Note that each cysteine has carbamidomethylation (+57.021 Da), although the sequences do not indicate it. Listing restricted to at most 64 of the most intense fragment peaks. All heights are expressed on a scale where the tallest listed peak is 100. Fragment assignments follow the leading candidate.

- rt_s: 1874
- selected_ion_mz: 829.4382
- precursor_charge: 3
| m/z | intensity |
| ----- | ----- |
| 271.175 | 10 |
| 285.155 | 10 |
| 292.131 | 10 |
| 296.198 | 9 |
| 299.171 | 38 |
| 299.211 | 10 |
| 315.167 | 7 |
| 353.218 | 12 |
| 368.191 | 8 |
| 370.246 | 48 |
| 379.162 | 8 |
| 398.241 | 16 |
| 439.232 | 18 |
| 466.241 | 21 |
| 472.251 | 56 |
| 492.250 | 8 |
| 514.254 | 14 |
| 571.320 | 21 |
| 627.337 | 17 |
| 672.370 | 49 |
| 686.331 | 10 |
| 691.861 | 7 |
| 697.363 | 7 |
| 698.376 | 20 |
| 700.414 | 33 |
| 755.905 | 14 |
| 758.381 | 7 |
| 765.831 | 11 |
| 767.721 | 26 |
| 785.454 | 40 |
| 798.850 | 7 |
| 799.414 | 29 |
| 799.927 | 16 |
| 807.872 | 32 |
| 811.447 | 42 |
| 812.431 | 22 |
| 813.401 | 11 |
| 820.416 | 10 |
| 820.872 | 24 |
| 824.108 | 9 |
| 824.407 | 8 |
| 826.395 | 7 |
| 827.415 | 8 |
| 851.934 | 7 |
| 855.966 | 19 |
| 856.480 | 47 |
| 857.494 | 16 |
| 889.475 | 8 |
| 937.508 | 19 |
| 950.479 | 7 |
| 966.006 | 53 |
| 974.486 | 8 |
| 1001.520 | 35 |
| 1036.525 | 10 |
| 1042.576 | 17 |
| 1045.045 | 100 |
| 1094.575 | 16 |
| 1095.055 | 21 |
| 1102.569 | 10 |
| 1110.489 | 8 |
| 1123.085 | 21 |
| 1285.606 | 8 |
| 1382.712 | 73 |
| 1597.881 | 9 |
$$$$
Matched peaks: 271.175 = a4 | 292.131 = int AGY | 299.171 = b4 | 315.167 = int GVSA | 370.246 = a5 | 379.162 = int SAGY | 398.241 = b5 | 472.251 = y4 | 571.320 = y5 | 672.370 = y6 | 691.861 = y12 2+ | 755.905 = y13 2+ | 758.381 = b9-H2O | 785.454 = y7 | 799.414 = y14 2+ | 855.966 = y15 2+ | 856.480 = y8 | 889.475 = b10 | 937.508 = y16 2+ | 966.006 = y17 2+ | 1001.520 = y18 2+ | 1036.525 = y19-NH3 2+ | 1042.576 = y9 | 1045.045 = y19 2+ | 1094.575 = y20 2+ | 1123.085 = y21 2+ | 1382.712 = y12
Hits:
- AGLGVSAGYLSKPNEWALTVPEAR (0.99)
Modified residues: none | Explained intensity: 60% | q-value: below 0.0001 | From protein: Patatin-like phospholipase family protein (MXAN_3780, Q1D5W1) | Location: 807-830 | Precursor neutral mass: 2485.293 Da | Stretches of unproven order: A1-L3, P13-E15, P21-R24

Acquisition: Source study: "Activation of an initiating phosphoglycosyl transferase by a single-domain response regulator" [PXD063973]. organism=Myxococcus xanthus DK 1622. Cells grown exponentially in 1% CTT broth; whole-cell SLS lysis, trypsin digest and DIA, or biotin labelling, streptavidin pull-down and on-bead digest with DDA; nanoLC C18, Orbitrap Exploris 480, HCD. Sample details: strain: DK1622 background; material: cells. Digestion of the proteins employed trypsin. MS2 spectra: HCD, acquired on Orbitrap Exploris 480.